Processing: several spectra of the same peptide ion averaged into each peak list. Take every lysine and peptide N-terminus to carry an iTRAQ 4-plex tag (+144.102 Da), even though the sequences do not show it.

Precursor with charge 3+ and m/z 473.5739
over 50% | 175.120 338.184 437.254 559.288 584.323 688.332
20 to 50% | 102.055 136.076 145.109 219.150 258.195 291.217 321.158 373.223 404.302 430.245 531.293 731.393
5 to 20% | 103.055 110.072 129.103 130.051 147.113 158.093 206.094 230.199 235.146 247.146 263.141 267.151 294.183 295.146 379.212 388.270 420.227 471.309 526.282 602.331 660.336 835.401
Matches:
1. IDGEEFFVYR - near certain, 99%
Backbone bonds with an ion: 9 of 9
Stretches of unproven order: none
Peak annotations: 102.055 -> immonium E; 136.076 -> immonium Y; 145.109 -> cleaved tag; 158.093 -> y1-NH3; 175.120 -> y1; 219.150 -> int. FV-CO; 230.199 -> a1; 235.146 -> int. VY-CO; 247.146 -> int. FV; 258.195 -> b1; 263.141 -> int. VY; 267.151 -> int. FF-CO; 295.146 -> int. FF; 321.158 -> y2-NH3; 338.184 -> y2; 373.223 -> b2; 420.227 -> y3-NH3; 430.245 -> b3; 437.254 -> y3; 531.293 -> a4; 559.288 -> b4; 584.323 -> y4; 660.336 -> a5; 688.332 -> b5; 731.393 -> y5; 835.401 -> b6

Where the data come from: Organism of origin: Plasmodium falciparum. Precursor fragmentation: HCD.